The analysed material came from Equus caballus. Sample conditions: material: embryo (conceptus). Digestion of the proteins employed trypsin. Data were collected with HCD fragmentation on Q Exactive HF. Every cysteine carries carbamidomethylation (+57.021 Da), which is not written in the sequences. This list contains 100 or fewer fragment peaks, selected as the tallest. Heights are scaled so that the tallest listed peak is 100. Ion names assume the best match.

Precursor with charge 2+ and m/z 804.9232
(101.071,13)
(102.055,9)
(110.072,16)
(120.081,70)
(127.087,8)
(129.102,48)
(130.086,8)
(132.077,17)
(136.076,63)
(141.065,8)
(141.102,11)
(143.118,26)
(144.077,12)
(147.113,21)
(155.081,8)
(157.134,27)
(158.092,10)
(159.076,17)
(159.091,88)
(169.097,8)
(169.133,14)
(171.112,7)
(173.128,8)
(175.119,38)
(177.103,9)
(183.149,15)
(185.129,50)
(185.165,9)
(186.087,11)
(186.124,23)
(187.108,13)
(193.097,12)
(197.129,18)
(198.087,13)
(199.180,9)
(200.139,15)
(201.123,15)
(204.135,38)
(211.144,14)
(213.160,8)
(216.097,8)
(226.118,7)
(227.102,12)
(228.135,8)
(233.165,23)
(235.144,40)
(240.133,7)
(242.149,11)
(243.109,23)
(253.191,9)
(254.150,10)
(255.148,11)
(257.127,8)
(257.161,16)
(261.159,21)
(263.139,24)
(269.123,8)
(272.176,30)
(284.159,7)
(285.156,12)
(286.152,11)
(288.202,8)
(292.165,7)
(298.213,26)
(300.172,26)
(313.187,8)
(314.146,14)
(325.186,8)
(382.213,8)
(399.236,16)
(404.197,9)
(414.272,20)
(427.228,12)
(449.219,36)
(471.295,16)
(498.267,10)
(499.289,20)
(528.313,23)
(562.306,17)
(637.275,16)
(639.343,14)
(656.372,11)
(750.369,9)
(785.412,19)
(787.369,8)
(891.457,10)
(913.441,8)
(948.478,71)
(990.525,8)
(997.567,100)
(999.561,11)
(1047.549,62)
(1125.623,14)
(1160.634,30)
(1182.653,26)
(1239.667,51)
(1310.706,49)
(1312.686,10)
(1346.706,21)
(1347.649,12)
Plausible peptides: unassigned
Measured neutral mass: 1607.832 Da